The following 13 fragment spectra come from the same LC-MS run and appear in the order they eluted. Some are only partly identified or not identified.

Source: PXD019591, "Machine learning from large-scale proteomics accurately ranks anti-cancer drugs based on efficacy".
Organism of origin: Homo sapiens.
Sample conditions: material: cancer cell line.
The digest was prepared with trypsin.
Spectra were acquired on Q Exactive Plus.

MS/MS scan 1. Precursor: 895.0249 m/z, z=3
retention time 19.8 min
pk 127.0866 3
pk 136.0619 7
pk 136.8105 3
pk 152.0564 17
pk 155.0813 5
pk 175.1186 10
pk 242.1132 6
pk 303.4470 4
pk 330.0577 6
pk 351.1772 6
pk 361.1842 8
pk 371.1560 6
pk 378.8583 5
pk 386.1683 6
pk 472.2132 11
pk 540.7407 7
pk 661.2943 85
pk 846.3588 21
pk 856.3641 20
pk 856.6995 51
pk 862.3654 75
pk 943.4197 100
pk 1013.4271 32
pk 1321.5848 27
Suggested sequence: PGSGSSSGSSNSGSQPGSHPGSQS(+79.97)GSGER - 0.35; or PGSGSSSGSSNSGSQPGSHPGS(+79.97)QSGSGER - 0.30; or PGSGSSSGSSNSGSQPGSHPGSQSGS(+79.97)GER - 0.25
These differ only in where the modification sits.
Peak annotations (best match): [(943.4197, "y10-H3PO4"), (661.2943, "y14-H3PO4^2+"), (862.3654, "prec-H3PO4^3+"), (1013.4271, "y22-H3PO4^2+"), (1321.5848, "y14-H3PO4"), (472.2132, "y10-H3PO4^2+"), (175.1186, "y1"), (361.1842, "y3"), (540.7407, "y11-H3PO4^2+"), (242.1132, "b3"), (386.1683, "b5"), (155.0813, "b2"), (127.0866, "a2")]

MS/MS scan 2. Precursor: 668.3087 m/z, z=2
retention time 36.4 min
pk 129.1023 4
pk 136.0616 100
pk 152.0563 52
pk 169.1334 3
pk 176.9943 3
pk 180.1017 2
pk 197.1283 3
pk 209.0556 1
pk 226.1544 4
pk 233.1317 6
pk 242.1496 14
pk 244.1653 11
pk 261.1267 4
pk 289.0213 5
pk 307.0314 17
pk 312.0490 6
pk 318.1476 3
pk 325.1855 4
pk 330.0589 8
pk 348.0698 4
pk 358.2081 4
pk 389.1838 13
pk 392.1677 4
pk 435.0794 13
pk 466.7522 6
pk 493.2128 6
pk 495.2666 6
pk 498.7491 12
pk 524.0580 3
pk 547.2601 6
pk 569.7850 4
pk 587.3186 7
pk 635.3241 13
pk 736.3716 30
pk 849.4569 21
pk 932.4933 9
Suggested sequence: AGIM(+15.99)ITAS(+79.97)HNPK - 0.90; or AGIM(+15.99)IT(+79.97)ASHNPK - 0.05
These differ only in where the modification sits.
Theoretical neutral mass: 1334.6054 Da
Termini: one end was not made by the enzyme
Peak annotations (best match): [(736.3716, "y7-H3PO4"), (849.4569, "y8-H3PO4"), (242.1496, "b3"), (389.1838, "b4"), (635.3241, "y6-H3PO4"), (498.7491, "y9-H3PO4^2+"), (244.1653, "y2"), (495.2666, "y4"), (325.1855, "b4-CH4SO"), (358.2081, "y3"), (129.1023, "y1-H2O"), (226.1544, "y2-H2O"), (318.1476, "int(GIM(+15.99))")]

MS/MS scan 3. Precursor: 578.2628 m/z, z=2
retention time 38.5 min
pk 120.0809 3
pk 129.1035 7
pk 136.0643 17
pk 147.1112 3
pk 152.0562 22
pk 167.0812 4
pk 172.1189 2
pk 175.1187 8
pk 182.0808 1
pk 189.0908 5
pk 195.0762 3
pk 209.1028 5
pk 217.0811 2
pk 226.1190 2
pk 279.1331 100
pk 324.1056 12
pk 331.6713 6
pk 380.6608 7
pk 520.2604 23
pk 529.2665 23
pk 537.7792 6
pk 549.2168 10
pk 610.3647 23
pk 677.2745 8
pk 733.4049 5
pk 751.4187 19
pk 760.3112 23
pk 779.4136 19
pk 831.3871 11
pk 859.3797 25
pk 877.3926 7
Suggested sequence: RS(+79.97)PQQTVPY - 0.99
Theoretical neutral mass: 1154.5121 Da
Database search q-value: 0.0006
Termini: one end was not made by the enzyme
Peak annotations: [(279.1331, "y2"), (859.3797, "b7-H2O"), (760.3112, "b6-H2O"), (779.4136, "b7-H3PO4"), (324.1056, "b2"), (549.2168, "b4"), (677.2745, "b5"), (380.6608, "b6-H2O^2+"), (877.3926, "b7"), (226.1190, "int(PQ)"), (182.0808, "y1")]

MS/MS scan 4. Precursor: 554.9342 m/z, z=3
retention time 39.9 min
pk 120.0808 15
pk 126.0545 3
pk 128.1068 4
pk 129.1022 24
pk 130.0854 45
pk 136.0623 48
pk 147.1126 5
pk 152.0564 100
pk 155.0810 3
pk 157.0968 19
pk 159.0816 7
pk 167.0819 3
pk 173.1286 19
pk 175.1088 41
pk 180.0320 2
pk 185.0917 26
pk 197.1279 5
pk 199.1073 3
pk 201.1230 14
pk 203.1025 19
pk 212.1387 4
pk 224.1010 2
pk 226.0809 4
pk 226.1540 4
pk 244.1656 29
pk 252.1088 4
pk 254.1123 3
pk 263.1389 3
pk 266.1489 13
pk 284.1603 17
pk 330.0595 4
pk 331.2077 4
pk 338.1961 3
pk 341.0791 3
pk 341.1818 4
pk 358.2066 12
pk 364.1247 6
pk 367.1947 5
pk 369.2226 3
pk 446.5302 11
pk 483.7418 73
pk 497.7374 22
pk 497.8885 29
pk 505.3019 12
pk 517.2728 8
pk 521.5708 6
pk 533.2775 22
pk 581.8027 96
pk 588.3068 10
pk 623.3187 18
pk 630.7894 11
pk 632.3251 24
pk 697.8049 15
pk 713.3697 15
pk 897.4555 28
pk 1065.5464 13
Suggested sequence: TTVTPVS(+79.97)PSFAHNPK - 0.99
Theoretical neutral mass: 1661.7814 Da
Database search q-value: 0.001
Termini: one end was not made by the enzyme
Peak annotations: [(581.8027, "y11-H3PO4^2+"), (483.7418, "y9-H3PO4^2+"), (130.0854, "y1-NH3"), (175.1088, "a2"), (244.1656, "y2"), (897.4555, "y8"), (185.0917, "b2-H2O"), (129.1022, "y1-H2O"), (632.3251, "y12-H3PO4^2+"), (533.2775, "y10-H3PO4^2+"), (173.1286, "int(TV-CO)"), (203.1025, "b2"), (284.1603, "b3-H2O"), (713.3697, "y6"), (120.0808, "imm F"), (201.1230, "int(TV)"), (1065.5464, "y10-H3PO4"), (358.2066, "y3"), (630.7894, "y11^2+"), (364.1247, "int(PVS(+79.97))"), (147.1126, "y1"), (197.1279, "int(PV)"), (252.1088, "int(HN)"), (341.1818, "y3-NH3"), (226.1540, "y2-H2O"), (199.1073, "int(TP)")]

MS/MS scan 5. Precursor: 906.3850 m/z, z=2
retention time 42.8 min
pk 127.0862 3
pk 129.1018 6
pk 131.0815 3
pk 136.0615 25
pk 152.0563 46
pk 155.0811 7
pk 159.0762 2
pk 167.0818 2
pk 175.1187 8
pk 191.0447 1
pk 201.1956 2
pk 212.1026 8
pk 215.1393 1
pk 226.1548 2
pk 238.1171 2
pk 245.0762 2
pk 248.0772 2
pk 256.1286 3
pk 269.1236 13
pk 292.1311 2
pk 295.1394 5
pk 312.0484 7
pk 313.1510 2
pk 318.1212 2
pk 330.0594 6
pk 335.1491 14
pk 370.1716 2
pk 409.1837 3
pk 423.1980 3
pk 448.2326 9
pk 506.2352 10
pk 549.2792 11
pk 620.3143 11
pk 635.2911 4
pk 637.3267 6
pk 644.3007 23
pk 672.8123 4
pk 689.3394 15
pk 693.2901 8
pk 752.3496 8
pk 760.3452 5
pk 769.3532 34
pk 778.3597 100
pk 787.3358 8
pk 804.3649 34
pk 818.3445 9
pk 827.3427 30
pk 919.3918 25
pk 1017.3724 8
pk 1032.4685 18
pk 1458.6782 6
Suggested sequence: SAPGGGPGTLDDS(+79.97)ATIC(+57.02)R - 0.99
Theoretical neutral mass: 1810.7557 Da
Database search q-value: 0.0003
Termini: one end was not made by the enzyme
Peak annotations: [(778.3597, "y16-H3PO4^2+"), (804.3649, "y7-H3PO4"), (827.3427, "y16^2+"), (919.3918, "y8-H3PO4"), (644.3007, "y12-H3PO4^2+"), (1032.4685, "y9-H3PO4"), (689.3394, "y6-H3PO4"), (335.1491, "y2"), (269.1236, "int(PGGG)"), (549.2792, "y4"), (620.3143, "y5"), (506.2352, "b7-H2O"), (448.2326, "y3"), (818.3445, "y16-H2O^2+"), (1017.3724, "y8"), (212.1026, "int(PGG)"), (693.2901, "y12^2+"), (175.1187, "y1"), (155.0811, "int(PG)"), (295.1394, "b4-H2O"), (672.8123, "y13-H3PO4^2+"), (409.1837, "b6-H2O"), (127.0862, "int(PG-CO)"), (423.1980, "int(PGGGPG)"), (131.0815, "a2"), (256.1286, "b3"), (318.1212, "y2-NH3"), (238.1171, "b3-H2O"), (159.0762, "b2"), (370.1716, "b5"), (313.1510, "b4"), (215.1393, "int(TL)")]

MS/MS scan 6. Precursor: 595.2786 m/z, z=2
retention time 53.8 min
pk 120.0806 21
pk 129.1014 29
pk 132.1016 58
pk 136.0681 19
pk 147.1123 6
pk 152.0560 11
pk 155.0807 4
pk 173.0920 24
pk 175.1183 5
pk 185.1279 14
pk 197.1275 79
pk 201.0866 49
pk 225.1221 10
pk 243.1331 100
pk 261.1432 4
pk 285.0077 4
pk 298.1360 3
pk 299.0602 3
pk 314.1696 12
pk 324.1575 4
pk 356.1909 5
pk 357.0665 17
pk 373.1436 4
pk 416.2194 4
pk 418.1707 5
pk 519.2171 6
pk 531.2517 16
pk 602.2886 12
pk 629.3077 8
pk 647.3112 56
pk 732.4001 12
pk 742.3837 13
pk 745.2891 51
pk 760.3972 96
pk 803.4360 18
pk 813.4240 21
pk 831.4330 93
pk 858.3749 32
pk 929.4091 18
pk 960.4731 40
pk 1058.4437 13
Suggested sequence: KTGS(+79.97)YGALAEI - 0.80; or KT(+79.97)GSYGALAEI - 0.20
These differ only in where the modification sits.
Peak annotations (best match): [(243.1331, "y2-H2O"), (760.3972, "b8-H3PO4"), (831.4330, "b9-H3PO4"), (132.1016, "y1"), (647.3112, "b7-H3PO4"), (745.2891, "b7"), (201.0866, "int(AE)"), (960.4731, "b10-H3PO4"), (858.3749, "b8"), (173.0920, "int(AE-CO)"), (929.4091, "b9"), (185.1279, "int(AL)"), (1058.4437, "b10"), (314.1696, "y3-H2O"), (356.1909, "b4-H3PO4"), (324.1575, "b7-H3PO4^2+"), (416.2194, "b9-H3PO4^2+"), (261.1432, "y2"), (373.1436, "b7^2+")]

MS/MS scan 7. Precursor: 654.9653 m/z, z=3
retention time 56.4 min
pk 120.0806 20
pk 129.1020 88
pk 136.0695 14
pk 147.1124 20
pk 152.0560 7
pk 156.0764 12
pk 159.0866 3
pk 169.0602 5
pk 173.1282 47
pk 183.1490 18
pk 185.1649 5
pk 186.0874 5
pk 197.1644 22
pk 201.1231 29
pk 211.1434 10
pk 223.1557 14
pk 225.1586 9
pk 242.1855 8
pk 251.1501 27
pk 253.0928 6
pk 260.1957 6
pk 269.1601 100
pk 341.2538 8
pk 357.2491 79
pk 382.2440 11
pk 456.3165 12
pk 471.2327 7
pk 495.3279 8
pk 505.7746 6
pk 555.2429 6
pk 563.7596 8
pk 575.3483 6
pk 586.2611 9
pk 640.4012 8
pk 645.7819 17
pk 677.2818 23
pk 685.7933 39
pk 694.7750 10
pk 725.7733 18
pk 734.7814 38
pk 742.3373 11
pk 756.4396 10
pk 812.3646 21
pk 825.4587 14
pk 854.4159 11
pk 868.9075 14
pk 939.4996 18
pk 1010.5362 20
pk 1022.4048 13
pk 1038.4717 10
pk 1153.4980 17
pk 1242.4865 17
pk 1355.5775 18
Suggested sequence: KLVSFHDDS(+79.97)DEDLLHI - 0.98
Theoretical neutral mass: 1961.8772 Da
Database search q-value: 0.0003
Termini: one end was not made by the enzyme
Peak annotations: [(269.1601, "y2"), (685.7933, "b12-H3PO4^2+"), (734.7814, "b12^2+"), (251.1501, "y2-H2O"), (812.3646, "y14-H3PO4^2+"), (120.0806, "imm F"), (725.7733, "b12-H2O^2+"), (645.7819, "y11-H3PO4^2+"), (1153.4980, "y10-H3PO4"), (868.9075, "y15-H3PO4^2+"), (382.2440, "y3"), (854.4159, "y7"), (742.3373, "b13-H3PO4^2+"), (1038.4717, "y9-H3PO4"), (694.7750, "y11^2+"), (225.1586, "b2-NH3"), (341.2538, "b3"), (563.7596, "b10-H3PO4^2+"), (242.1855, "b2"), (495.3279, "y4"), (471.2327, "int(VSFH)"), (575.3483, "b5"), (555.2429, "b9^2+"), (253.0928, "int(HD)")]

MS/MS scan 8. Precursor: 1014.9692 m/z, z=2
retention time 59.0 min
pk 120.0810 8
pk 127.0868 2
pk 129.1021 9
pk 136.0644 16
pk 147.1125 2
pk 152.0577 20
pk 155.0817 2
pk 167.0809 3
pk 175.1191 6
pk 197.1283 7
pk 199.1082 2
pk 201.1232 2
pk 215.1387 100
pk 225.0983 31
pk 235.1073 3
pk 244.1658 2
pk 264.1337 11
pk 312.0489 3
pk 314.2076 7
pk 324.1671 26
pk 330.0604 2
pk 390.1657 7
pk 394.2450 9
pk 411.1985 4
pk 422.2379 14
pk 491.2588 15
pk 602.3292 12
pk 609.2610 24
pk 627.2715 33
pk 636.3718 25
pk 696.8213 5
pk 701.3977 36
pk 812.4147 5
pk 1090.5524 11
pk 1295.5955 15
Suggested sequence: SHVSSEPYEPIS(+79.97)PPQVPV - 0.90
Theoretical neutral mass: 2027.9241 Da
Termini: one end was not made by the enzyme
Peak annotations: [(215.1387, "y2"), (627.2715, "b6"), (225.0983, "b2"), (324.1671, "b3"), (636.3718, "y6"), (609.2610, "b6-H2O"), (1295.5955, "b12-H3PO4"), (422.2379, "int(PPQV)"), (390.1657, "int(EPY)"), (197.1283, "y2-H2O"), (314.2076, "y3"), (696.8213, "b13-H3PO4^2+"), (411.1985, "b4")]

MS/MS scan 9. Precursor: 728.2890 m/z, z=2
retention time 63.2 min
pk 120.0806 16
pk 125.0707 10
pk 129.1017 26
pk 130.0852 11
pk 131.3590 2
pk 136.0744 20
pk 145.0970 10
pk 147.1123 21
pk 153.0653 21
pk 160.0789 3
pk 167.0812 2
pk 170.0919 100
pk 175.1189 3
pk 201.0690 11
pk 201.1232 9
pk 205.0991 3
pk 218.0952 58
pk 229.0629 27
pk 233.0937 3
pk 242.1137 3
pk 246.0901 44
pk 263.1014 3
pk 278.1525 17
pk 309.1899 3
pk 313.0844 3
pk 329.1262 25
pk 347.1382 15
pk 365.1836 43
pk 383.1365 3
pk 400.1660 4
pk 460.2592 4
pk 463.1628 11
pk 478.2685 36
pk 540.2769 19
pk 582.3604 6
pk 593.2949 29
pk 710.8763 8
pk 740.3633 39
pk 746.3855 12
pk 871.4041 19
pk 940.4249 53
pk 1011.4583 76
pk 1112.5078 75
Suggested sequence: NMTAS(+79.97)MFDLSMK - 0.99
Theoretical neutral mass: 1454.5645 Da
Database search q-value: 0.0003
Termini: one end was not made by the enzyme
Peak annotations: [(1011.4583, "y9-H3PO4"), (1112.5078, "y10-H3PO4"), (218.0952, "a2"), (940.4249, "y8-H3PO4"), (246.0901, "b2"), (365.1836, "y3"), (740.3633, "y6"), (478.2685, "y4"), (593.2949, "y5"), (229.0629, "b2-NH3"), (129.1017, "y1-H2O"), (329.1262, "b3-H2O"), (147.1123, "y1"), (871.4041, "y7"), (278.1525, "y2"), (120.0806, "imm F"), (347.1382, "b3"), (130.0852, "y1-NH3"), (201.1232, "int(LS)"), (460.2592, "y4-H2O"), (400.1660, "b4-H2O"), (233.0937, "int(MT)"), (205.0991, "int(MT-CO)"), (263.1014, "int(FD)")]

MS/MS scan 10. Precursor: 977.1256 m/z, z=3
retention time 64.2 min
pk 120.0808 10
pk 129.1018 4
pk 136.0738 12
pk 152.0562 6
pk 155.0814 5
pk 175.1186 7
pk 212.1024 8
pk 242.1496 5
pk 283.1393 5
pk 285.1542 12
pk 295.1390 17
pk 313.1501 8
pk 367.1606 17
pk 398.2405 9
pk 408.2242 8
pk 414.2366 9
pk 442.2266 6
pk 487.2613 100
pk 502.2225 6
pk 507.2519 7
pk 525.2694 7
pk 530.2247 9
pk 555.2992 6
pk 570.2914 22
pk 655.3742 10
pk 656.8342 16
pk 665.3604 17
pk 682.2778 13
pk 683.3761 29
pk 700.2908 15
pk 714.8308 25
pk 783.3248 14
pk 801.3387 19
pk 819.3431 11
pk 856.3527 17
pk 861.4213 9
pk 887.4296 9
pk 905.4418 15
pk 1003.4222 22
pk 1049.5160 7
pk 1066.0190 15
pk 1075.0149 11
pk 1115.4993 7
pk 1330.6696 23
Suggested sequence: LGDGVQLPPGDYSTTPGGTLFSTT(+79.97)PGGTR - 0.50; or LGDGVQLPPGDYSTTPGGTLFS(+79.97)TTPGGTR - 0.25; or LGDGVQLPPGDYSTTPGGTLFST(+79.97)TPGGTR - 0.15
These differ only in where the modification sits.
Peak annotations (best match): [(487.2613, "y5"), (683.3761, "b7"), (714.8308, "y14^2+"), (1330.6696, "y14-H3PO4"), (1003.4222, "y9"), (570.2914, "b6"), (665.3604, "b7-H2O"), (856.3527, "y8"), (367.1606, "int(PPGD)"), (905.4418, "y9-H3PO4"), (136.0738, "imm Y"), (285.1542, "int(GVQ)"), (1075.0149, "y22-H3PO4^2+"), (655.3742, "a7"), (120.0808, "imm F"), (530.2247, "int(PPGDY)"), (398.2405, "int(GVQL)"), (414.2366, "a5"), (313.1501, "int(TPGG)"), (212.1024, "int(PGG)"), (1115.4993, "y22-NH3^2+"), (1049.5160, "b11"), (175.1186, "y1"), (442.2266, "b5"), (502.2225, "y9^2+"), (242.1496, "int(QL)"), (155.0814, "int(PG)")]

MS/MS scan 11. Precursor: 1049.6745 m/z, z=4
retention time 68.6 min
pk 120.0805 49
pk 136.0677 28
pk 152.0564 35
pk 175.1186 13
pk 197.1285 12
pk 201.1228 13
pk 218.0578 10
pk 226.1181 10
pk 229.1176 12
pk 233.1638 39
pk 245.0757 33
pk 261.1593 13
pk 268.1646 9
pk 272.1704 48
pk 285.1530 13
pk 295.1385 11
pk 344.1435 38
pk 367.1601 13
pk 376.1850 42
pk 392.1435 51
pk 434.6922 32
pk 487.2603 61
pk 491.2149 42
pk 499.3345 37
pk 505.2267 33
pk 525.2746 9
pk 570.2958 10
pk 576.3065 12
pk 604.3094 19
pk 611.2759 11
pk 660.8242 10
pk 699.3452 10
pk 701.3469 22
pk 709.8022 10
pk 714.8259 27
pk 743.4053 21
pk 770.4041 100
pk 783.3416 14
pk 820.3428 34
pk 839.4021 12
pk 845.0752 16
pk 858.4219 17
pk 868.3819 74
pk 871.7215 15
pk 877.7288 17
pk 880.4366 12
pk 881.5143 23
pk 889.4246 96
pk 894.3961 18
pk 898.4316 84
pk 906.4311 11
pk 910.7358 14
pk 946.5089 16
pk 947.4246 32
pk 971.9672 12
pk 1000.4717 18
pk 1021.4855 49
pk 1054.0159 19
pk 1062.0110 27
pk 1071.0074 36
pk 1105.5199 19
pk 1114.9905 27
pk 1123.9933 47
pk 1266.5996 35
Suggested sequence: IFDEVMGC(+57.02)FSDS(+79.97)PPQS(+79.97)PTFPEAGHTS(+79.97)LYDEDKVPR - 0.30; or IFDEVMGC(+57.02)FSDS(+79.97)PPQS(+79.97)PTFPEAGHT(+79.97)SLYDEDKVPR - 0.25; or IFDEVMGC(+57.02)FS(+79.97)DSPPQS(+79.97)PTFPEAGHTS(+79.97)LYDEDKVPR - 0.10; or IFDEVMGC(+57.02)FS(+79.97)DS(+79.97)PPQSPTFPEAGHTS(+79.97)LYDEDKVPR - 0.05; or other - 0.30
These differ only in where the modification sits.
Peak annotations (best match): [(898.4316, "y16-H3PO4^2+"), (392.1435, "int(FDE)"), (1021.4855, "y8"), (120.0805, "imm F"), (272.1704, "y2"), (491.2149, "int(FDEV)"), (376.1850, "b3"), (233.1638, "a2"), (344.1435, "int(DEV)"), (499.3345, "y4"), (1071.0074, "y19-H3PO4^2+"), (505.2267, "b4"), (947.4246, "y16^2+"), (743.4053, "y6"), (858.4219, "y7"), (175.1186, "y1"), (261.1593, "b2"), (971.9672, "y17-H3PO4^2+")]

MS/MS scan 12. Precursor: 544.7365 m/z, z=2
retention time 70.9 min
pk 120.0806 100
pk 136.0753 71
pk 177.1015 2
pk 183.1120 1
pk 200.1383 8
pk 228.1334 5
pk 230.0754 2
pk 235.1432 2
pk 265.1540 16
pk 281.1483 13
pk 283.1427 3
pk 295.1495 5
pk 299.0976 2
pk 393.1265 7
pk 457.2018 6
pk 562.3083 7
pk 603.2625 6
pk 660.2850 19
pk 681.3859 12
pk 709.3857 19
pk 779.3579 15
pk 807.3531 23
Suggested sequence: NLNDSS(+79.97)LFV - 0.35; or NLNDS(+79.97)SLFV - 0.30; or other - 0.35
These differ only in where the modification sits.
Peak annotations (best match): [(120.0806, "imm F"), (265.1540, "y2"), (200.1383, "a2"), (457.2018, "b4"), (228.1334, "b2")]

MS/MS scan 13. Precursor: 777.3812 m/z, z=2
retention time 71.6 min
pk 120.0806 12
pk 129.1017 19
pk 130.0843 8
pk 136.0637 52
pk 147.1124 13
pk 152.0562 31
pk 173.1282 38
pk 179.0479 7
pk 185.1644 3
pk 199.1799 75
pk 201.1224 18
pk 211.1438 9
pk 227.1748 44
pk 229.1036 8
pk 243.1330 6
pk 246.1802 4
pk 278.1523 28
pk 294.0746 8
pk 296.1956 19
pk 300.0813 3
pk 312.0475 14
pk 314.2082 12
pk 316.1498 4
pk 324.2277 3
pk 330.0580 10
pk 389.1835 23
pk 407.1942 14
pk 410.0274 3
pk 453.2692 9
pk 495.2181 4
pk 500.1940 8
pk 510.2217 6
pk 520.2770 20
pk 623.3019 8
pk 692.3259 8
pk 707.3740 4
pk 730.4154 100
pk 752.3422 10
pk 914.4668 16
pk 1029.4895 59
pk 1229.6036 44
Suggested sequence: ILSLDS(+79.97)DPLLEMK - 0.99
Theoretical neutral mass: 1552.7460 Da
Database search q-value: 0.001
Termini: one end was not made by the enzyme
Peak annotations: [(730.4154, "y6"), (199.1799, "a2"), (1029.4895, "y9-H3PO4"), (1229.6036, "y11-H3PO4"), (227.1748, "b2"), (173.1282, "int(LS-CO)"), (278.1523, "y2"), (389.1835, "y3-H2O"), (520.2770, "y4"), (296.1956, "b3-H2O"), (129.1017, "y1-H2O"), (201.1224, "int(LS)"), (914.4668, "y8-H3PO4"), (407.1942, "y3"), (147.1124, "y1"), (314.2082, "b3"), (453.2692, "int(PLLE)"), (211.1438, "int(PL)"), (130.0843, "y1-NH3"), (243.1330, "int(LE)"), (316.1498, "int(SLD)"), (324.2277, "int(PLL)")]